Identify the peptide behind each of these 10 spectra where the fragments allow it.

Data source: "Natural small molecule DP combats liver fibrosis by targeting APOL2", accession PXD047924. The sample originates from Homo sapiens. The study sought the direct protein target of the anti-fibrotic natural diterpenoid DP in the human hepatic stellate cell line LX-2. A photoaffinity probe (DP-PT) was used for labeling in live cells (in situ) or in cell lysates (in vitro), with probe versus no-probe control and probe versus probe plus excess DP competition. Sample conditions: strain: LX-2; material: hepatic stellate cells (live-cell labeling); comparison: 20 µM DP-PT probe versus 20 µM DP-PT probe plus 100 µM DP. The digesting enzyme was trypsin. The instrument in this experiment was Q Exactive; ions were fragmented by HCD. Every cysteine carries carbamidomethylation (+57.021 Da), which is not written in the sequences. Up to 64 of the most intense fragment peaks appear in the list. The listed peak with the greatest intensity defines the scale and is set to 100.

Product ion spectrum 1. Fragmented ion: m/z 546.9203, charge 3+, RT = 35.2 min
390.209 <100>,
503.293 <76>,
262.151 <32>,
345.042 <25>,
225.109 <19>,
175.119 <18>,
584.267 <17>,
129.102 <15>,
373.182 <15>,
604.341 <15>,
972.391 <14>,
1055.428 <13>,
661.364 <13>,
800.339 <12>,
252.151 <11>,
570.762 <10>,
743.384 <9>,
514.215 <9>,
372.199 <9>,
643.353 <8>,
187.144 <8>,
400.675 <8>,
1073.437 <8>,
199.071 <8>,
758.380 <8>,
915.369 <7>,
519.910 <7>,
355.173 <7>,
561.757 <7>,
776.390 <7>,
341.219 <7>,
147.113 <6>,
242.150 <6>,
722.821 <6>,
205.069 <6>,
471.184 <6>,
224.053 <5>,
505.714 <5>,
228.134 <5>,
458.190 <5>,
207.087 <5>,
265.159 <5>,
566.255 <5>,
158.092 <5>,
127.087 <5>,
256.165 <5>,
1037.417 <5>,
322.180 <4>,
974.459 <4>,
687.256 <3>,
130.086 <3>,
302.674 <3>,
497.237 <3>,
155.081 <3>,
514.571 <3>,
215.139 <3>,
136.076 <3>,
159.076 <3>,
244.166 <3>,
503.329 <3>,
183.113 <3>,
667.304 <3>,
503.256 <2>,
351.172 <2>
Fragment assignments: 390.209 -> y3, 503.293 -> y4, 262.151 -> y2, 175.119 -> y1, 584.267 -> b6-H2O, 373.182 -> y3-NH3, 604.341 -> y5, 661.364 -> y6, 800.339 -> b8-H2O, 252.151 -> y4++, 372.199 -> y3-H2O, 643.353 -> y6-H2O, 187.144 -> internal-TL-CO, 242.150 -> internal-LQ, 228.134 -> b2, 158.092 -> y1-NH3, 322.180 -> y6-H2O++, 302.674 -> y5++, 497.237 -> b5-H2O, 215.139 -> internal-TL, 159.076 -> internal-AS
Proposed peptide: LNDTASTDCGTLQSR, probable
Mass error: +4.6 ppm

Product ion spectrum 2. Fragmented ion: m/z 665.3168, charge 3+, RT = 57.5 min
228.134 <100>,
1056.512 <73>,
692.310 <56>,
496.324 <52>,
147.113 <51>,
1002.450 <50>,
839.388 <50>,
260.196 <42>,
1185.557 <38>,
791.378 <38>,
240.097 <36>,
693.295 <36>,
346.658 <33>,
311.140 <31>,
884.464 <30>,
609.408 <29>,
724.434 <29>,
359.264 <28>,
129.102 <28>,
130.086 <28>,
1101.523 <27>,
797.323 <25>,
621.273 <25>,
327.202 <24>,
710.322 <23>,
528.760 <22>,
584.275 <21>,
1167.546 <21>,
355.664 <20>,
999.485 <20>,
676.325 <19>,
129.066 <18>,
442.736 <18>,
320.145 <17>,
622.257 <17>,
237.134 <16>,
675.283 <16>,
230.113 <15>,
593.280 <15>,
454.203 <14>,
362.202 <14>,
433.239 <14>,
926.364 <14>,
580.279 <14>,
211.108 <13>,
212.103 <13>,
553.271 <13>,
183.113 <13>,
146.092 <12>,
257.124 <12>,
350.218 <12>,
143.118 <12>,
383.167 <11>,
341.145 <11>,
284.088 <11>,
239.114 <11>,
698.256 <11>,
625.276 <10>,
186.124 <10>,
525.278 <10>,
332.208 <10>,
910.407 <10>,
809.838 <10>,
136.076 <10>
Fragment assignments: 1056.512 -> y9, 692.310 -> b6-H2O, 496.324 -> y4, 147.113 -> y1, 260.196 -> y2, 1185.557 -> y10, 791.378 -> b7-H2O, 240.097 -> b2-NH3, 693.295 -> b6-NH3, 346.658 -> b6-H2O++, 311.140 -> b5-H2O++, 884.464 -> y7, 609.408 -> y5, 724.434 -> y6, 359.264 -> y3, 129.102 -> y1-H2O, 130.086 -> y1-NH3, 621.273 -> b5-H2O, 710.322 -> b6, 528.760 -> y9++, 584.275 -> y10-H2O++, 1167.546 -> y10-H2O, 355.664 -> b6++, 999.485 -> y8, 442.736 -> y7++, 320.145 -> b5++, 622.257 -> b5-NH3, 237.134 -> internal-HV, 230.113 -> internal-QT, 593.280 -> y10++, 454.203 -> internal-TQH(+15.99)A, 212.103 -> internal-QT-H2O, 257.124 -> b2, 350.218 -> internal-IHV, 383.167 -> internal-TQH(+15.99), 341.145 -> b3-NH3, 239.114 -> b2-H2O
Proposed peptide: QQTQH(+15.99)AVEGDCDIHVLK, favoured

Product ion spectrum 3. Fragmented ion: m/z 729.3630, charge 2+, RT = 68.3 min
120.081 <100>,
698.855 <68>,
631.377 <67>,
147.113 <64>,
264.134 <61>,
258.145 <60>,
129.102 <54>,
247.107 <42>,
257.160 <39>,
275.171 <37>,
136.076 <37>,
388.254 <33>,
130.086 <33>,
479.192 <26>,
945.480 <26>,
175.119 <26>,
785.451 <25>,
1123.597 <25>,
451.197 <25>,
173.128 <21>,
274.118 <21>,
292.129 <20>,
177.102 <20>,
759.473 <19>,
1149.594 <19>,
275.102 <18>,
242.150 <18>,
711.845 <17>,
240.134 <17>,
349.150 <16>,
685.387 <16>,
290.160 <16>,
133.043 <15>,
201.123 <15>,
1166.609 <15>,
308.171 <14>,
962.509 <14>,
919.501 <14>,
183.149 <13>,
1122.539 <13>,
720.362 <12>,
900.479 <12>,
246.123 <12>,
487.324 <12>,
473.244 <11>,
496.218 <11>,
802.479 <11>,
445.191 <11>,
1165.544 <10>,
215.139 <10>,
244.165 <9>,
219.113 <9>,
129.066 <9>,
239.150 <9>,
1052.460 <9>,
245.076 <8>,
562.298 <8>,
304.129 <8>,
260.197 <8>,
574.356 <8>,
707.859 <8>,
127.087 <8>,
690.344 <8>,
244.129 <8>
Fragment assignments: 120.081 -> imm(F), 631.377 -> y6, 147.113 -> y1, 264.134 -> a2, 258.145 -> y2-NH3, 129.102 -> y1-H2O, 257.160 -> y2-H2O, 275.171 -> y2, 136.076 -> imm(Y), 388.254 -> y3, 130.086 -> y1-NH3, 479.192 -> b4-NH3, 945.480 -> y8-NH3, 785.451 -> y7-NH3, 274.118 -> b2-H2O, 292.129 -> b2, 275.102 -> b2-NH3, 242.150 -> internal-IQ, 349.150 -> b3, 133.043 -> imm(C(cam)), 962.509 -> y8, 720.362 -> p-H2O++, 487.324 -> y4, 473.244 -> y8-NH3++, 496.218 -> b4, 802.479 -> y7, 1165.544 -> b10-H2O, 1052.460 -> b9-H2O, 574.356 -> y5, 244.129 -> internal-GSV
Proposed peptide: QYGFCK(+43.01)GSVIQK, probable
Mass error: -1.3 ppm

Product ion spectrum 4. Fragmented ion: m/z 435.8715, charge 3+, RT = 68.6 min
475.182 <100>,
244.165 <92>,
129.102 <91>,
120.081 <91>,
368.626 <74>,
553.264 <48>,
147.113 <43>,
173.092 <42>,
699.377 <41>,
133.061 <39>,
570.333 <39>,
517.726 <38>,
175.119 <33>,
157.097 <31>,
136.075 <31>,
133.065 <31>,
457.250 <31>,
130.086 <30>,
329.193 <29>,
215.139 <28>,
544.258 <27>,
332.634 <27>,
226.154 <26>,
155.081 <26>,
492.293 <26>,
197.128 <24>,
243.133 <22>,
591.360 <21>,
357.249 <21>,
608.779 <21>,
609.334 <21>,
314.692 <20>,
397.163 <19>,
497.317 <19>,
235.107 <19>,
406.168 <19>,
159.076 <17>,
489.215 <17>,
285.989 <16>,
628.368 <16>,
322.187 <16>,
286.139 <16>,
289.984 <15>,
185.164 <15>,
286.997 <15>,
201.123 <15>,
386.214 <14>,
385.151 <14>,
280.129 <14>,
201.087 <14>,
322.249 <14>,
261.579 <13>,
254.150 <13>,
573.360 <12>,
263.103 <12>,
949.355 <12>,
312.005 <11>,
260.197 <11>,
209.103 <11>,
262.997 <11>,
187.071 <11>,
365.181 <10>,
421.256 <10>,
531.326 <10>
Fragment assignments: 244.165 -> y2, 129.102 -> y1-H2O, 553.264 -> y10++, 147.113 -> y1, 173.092 -> a2, 130.086 -> y1-NH3, 544.258 -> y10-H2O++, 226.154 -> y2-H2O, 357.249 -> y3, 608.779 -> y11-H2O++, 201.087 -> b2, 949.355 -> b9
Proposed peptide: AEGPEVDVNLPK plus a calcium ion in place of two protons (+37.947 Da), site not determined, uncertain

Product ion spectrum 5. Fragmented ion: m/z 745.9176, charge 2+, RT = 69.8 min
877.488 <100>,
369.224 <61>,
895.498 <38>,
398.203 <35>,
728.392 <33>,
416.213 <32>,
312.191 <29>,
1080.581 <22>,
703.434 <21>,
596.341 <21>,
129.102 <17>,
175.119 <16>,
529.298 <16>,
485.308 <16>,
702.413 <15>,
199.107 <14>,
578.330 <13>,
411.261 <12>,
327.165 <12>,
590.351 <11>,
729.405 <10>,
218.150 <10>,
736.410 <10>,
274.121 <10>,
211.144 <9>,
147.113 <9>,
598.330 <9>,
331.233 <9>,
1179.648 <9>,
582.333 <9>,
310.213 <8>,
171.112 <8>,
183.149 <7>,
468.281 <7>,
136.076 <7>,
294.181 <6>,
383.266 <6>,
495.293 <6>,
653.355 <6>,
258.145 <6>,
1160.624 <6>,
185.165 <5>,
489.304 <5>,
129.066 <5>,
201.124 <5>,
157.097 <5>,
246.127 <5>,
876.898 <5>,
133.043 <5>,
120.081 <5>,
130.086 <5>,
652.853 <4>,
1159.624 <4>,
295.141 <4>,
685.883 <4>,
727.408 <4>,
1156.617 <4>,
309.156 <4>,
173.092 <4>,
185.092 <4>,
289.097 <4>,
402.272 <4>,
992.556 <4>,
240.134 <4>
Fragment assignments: 877.488 -> y9-H2O, 895.498 -> y9, 312.191 -> b3, 1080.581 -> y11, 596.341 -> b6, 175.119 -> y1, 199.107 -> b2, 578.330 -> b6-H2O, 411.261 -> b4, 598.330 -> y6, 1179.648 -> y12, 310.213 -> internal-PIV, 171.112 -> a2, 468.281 -> b5, 294.181 -> b3-H2O, 383.266 -> a4, 495.293 -> internal-PIVGQ
Proposed peptide: TPIVGQPSIP(+15.99)GGPVR, favoured

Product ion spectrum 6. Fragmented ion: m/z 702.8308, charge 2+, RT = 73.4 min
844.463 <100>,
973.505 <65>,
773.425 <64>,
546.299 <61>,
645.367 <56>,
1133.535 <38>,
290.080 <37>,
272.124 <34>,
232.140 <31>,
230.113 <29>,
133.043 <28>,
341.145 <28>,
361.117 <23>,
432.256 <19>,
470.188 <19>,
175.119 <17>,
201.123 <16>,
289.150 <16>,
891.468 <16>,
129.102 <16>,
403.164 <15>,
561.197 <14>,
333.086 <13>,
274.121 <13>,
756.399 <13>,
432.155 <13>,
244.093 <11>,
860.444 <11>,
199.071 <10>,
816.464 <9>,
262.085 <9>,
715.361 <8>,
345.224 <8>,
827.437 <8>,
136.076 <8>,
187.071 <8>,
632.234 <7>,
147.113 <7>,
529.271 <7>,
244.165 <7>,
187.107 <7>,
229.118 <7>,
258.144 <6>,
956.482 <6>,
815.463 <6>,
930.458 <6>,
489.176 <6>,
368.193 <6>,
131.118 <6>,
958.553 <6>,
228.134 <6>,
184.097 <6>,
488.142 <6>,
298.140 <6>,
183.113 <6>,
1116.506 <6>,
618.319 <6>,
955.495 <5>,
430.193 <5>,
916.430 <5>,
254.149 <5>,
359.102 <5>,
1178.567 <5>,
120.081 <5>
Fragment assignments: 844.463 -> y8, 973.505 -> y9, 773.425 -> y7, 546.299 -> y5, 645.367 -> y6, 1133.535 -> y10, 290.080 -> internal-CE, 272.124 -> b2, 232.140 -> y2, 133.043 -> imm(C(cam)), 361.117 -> internal-CEA, 432.256 -> y4, 175.119 -> y1, 201.123 -> internal-SL, 403.164 -> internal-ICE, 561.197 -> b4, 274.121 -> internal-IC, 756.399 -> y7-NH3, 432.155 -> b3, 262.085 -> internal-CE-CO, 345.224 -> y3, 827.437 -> y8-NH3, 632.234 -> b5, 529.271 -> y5-NH3, 258.144 -> internal-SLG, 956.482 -> y9-NH3, 489.176 -> internal-CEAQ, 228.134 -> internal-QV, 183.113 -> internal-SL-H2O, 1116.506 -> y10-NH3, 955.495 -> y9-H2O
Proposed peptide: (+43.01)-DICEAQVNSLGR, probable
Mass error: +0.5 ppm

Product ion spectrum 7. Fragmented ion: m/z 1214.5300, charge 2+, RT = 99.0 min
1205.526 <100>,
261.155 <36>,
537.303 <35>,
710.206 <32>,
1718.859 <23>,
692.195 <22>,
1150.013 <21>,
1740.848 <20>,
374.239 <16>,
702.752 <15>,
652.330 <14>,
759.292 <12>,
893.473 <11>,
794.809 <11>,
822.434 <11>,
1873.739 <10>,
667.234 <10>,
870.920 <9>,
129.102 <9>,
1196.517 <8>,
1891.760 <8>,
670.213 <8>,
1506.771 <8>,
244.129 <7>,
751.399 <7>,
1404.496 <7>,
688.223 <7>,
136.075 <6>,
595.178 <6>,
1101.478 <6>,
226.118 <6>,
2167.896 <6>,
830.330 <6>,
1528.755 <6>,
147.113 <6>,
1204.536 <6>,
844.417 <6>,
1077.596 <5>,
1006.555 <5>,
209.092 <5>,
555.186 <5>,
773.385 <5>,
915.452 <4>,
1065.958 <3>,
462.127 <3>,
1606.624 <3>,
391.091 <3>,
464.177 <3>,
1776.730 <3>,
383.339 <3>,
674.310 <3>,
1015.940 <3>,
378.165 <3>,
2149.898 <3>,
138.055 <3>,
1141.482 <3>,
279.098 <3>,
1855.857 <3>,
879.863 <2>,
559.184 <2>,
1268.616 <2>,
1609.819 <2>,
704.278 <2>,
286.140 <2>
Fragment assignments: 1205.526 -> p-H2O++, 261.155 -> y2, 537.303 -> y4, 710.206 -> b6, 1718.859 -> y16, 692.195 -> b6-H2O, 1150.013 -> y21++, 374.239 -> y3, 652.330 -> y5, 893.473 -> y8, 822.434 -> y7, 1873.739 -> b18-H2O, 129.102 -> y1-H2O, 1891.760 -> b18, 1506.771 -> y14, 244.129 -> y2-NH3, 751.399 -> y6, 1404.496 -> b13-H2O, 136.075 -> imm(Y), 1101.478 -> y20++, 2167.896 -> b20, 147.113 -> y1, 1077.596 -> y10, 1006.555 -> y9, 209.092 -> b2-H2O, 555.186 -> b5-H2O, 1065.958 -> y19++, 1606.624 -> b15, 1776.730 -> b17, 378.165 -> internal-VDY, 2149.898 -> b20-H2O, 279.098 -> internal-DY, 1855.857 -> y17, 286.140 -> internal-AVD
Proposed peptide: EPACDDPDTEQAALAAVDYINK, carrying a sodium ion in place of a proton (+21.982 Da) at an undetermined site, probable

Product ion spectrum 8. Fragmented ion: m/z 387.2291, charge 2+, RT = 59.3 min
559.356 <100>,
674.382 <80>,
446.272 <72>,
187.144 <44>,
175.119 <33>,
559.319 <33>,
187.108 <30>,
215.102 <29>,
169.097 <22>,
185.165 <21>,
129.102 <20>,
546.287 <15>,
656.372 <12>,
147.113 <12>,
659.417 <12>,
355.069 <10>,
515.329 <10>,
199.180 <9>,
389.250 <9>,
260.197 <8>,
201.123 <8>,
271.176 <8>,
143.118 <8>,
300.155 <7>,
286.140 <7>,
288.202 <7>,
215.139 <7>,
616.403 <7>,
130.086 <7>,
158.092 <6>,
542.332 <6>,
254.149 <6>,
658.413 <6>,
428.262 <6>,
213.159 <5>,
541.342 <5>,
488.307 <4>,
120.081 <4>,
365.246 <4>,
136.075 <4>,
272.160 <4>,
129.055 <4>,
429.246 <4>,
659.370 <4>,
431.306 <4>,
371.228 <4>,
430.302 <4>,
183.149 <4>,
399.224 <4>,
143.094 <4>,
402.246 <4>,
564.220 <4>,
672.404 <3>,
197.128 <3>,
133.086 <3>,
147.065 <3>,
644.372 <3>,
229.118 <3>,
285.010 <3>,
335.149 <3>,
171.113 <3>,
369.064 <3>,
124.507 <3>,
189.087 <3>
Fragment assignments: 559.356 -> y5, 674.382 -> y6, 446.272 -> y4, 187.144 -> internal-TL-CO, 175.119 -> y1, 187.108 -> a2, 215.102 -> b2, 656.372 -> y6-H2O, 389.250 -> y3, 201.123 -> internal-DL-CO, 271.176 -> y2-NH3, 143.118 -> internal-LG-CO, 286.140 -> internal-DLG, 288.202 -> y2, 215.139 -> internal-TL, 158.092 -> y1-NH3, 542.332 -> y5-NH3, 254.149 -> internal-LGT-H2O, 428.262 -> y4-H2O, 541.342 -> y5-H2O, 272.160 -> internal-LGT, 429.246 -> y4-NH3, 197.128 -> internal-TL-H2O, 229.118 -> internal-DL, 171.113 -> internal-LG
Proposed peptide: VDLGTLR, probable
Mass error: -0.8 ppm

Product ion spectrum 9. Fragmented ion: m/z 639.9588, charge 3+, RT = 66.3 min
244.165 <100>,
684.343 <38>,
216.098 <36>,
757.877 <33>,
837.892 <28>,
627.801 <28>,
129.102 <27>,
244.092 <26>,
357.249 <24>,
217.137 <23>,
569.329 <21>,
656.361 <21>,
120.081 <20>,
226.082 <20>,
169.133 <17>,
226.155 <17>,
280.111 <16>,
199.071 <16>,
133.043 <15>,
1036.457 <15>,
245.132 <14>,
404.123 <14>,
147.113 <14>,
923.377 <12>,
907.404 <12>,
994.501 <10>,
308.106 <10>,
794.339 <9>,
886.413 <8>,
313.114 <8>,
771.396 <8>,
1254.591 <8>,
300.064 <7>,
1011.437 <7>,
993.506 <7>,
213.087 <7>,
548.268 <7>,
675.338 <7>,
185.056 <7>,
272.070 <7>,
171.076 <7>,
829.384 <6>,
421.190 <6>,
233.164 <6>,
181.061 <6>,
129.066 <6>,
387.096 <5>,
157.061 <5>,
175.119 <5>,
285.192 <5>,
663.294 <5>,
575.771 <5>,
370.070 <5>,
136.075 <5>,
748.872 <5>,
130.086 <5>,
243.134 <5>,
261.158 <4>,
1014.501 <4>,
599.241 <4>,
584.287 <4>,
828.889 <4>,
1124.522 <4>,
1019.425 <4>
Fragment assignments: 244.165 -> y2, 684.343 -> y12++, 216.098 -> a2, 757.877 -> y13++, 837.892 -> y14++, 627.801 -> y11++, 129.102 -> y1-H2O, 244.092 -> b2, 357.249 -> y3, 569.329 -> y5, 656.361 -> y6, 120.081 -> imm(F), 226.082 -> b2-H2O, 226.155 -> y2-H2O, 280.111 -> internal-CF-CO, 133.043 -> imm(C(cam)), 404.123 -> b3, 147.113 -> y1, 308.106 -> internal-CF, 886.413 -> y8, 1254.591 -> y11, 213.087 -> internal-PD, 675.338 -> y12-H2O++, 829.384 -> y14-NH3++, 421.190 -> internal-CFL, 233.164 -> internal-FL-CO, 387.096 -> b3-NH3, 575.771 -> y10-NH3++, 748.872 -> y13-H2O++, 130.086 -> y1-NH3, 261.158 -> internal-FL, 1014.501 -> y9, 584.287 -> y10++, 828.889 -> y14-H2O++
Proposed peptide: NECFLSH(+15.99)KDDSPDLPK, probable
Mass error: -1.5 ppm

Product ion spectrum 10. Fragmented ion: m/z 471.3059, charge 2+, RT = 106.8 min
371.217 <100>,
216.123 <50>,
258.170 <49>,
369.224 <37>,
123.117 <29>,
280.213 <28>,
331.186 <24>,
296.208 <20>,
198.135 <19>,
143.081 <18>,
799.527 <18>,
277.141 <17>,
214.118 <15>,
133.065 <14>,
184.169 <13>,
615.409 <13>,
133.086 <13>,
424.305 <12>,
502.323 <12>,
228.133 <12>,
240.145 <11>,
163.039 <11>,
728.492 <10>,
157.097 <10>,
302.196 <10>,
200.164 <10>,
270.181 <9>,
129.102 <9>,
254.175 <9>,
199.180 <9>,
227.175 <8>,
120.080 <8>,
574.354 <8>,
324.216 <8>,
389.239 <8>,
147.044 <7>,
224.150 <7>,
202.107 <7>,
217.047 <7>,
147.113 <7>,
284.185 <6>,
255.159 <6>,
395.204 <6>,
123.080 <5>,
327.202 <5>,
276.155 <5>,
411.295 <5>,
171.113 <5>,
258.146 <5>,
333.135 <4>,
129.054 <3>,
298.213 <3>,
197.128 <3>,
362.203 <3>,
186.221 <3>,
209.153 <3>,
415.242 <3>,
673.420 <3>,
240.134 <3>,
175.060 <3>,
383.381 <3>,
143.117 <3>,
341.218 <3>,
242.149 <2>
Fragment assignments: 143.081 -> b1, 799.527 -> y7, 214.118 -> b2, 615.409 -> y5, 502.323 -> y4, 728.492 -> y6, 129.102 -> y1-H2O, 389.239 -> y3, 147.113 -> y1, 327.202 -> b3, 276.155 -> y2, 258.146 -> y2-H2O
Proposed peptide: (+43.01)-VALLLLEK, uncertain